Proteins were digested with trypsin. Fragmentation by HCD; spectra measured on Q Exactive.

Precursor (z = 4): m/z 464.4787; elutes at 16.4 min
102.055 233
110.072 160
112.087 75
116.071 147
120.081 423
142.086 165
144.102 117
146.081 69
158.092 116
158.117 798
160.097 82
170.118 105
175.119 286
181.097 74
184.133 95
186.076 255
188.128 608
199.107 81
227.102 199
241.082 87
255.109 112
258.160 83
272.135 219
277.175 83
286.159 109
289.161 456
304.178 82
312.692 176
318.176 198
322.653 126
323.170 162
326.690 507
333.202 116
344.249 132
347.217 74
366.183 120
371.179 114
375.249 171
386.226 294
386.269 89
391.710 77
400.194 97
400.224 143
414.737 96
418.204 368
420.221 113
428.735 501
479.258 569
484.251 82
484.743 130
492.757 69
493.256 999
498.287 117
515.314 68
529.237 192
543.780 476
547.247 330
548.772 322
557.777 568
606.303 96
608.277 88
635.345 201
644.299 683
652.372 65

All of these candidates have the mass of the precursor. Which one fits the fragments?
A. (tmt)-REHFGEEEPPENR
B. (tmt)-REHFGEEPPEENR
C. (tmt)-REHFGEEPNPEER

B - (tmt)-REHFGEEPPEENR.

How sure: confident
Peak assignments:
m/z 493.256: b6++
m/z 644.299: y5+
m/z 557.777: b7++
m/z 326.690: b3++
m/z 428.735: b5++
m/z 289.161: y2+
m/z 120.081: imm(F)
m/z 418.204: y3+
m/z 547.247: y4+
m/z 548.772: b7-H2O++
m/z 175.119: y1+
m/z 102.055: imm(E)
m/z 272.135: y2-NH3+
m/z 635.345: b3-NH3+
m/z 227.102: internal-EP
m/z 318.176: b3-NH3++
m/z 529.237: y4-H2O+
m/z 110.072: imm(H)
m/z 400.224: b4++
m/z 484.743: b6-NH3++
m/z 322.653: y5++
m/z 498.287: b2-NH3+
m/z 158.092: y1-NH3+
m/z 371.179: y6++
m/z 420.221: b5-NH3++
m/z 286.159: b5+++
m/z 400.194: y3-H2O+
m/z 606.303: b8++
m/z 386.269: b1+
m/z 258.160: b2++
m/z 484.251: b6-H2O++
m/z 199.107: internal-EP-CO
m/z 391.710: b4-NH3++
m/z 112.087: imm(R-NH3)
m/z 515.314: b2+
m/z 652.372: b3+